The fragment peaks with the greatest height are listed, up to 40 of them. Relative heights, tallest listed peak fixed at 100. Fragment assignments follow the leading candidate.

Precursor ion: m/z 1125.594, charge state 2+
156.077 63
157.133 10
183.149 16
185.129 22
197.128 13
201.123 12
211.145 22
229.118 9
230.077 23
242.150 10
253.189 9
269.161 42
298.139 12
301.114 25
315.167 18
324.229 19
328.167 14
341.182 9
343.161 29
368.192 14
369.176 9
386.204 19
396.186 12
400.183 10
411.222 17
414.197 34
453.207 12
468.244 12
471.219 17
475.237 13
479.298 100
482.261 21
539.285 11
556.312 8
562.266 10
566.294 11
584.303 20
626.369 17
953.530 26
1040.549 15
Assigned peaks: y1 (156.077) | y2 (269.161) | y4 (479.298) | y5 (626.369) | y8 (953.530) | b3 (230.077) | b4 (343.161) | b5 (414.197) | b7 (584.303) | b5-H2O (396.186) | b7-H2O (566.294) | a4 (315.167) | a5 (386.204) | a7 (556.312) | internal IA-CO (157.133) | internal PI-CO (183.149) | internal IA (185.129) | internal PV (197.128) | internal LS (201.123) | internal PI (211.145) | internal DI (229.118) | internal ALG (242.150) | internal PIL (324.229) | internal PVM (328.167) | internal PVMF (475.237)
Ranked matches:
1. GGDIALGIGDEVLSPVMFPILH	fairly high
Chemical formula: C103H164N24O30S | From protein: Peptidase T (pepT, B4EVF6) | Precursor neutral mass: 2249.173 Da | Order taken from the database: G1-D3, L6-G7, I8-S14, P15-M17, P19-I20

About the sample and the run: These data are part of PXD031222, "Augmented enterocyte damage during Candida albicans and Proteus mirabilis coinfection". Species in the dataset: Candida albicans and Proteus mirabilis HI4320. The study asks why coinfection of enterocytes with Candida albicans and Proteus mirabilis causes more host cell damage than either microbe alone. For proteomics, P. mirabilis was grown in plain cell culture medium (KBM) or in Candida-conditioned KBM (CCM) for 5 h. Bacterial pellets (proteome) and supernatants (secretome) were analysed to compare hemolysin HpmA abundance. Sample conditions: strain: HI4320; medium: KBM cell culture medium; treatment: none (unconditioned medium); time: 5 h. Proteins were cut into peptides with trypsin. The instrument used was Q Exactive HF.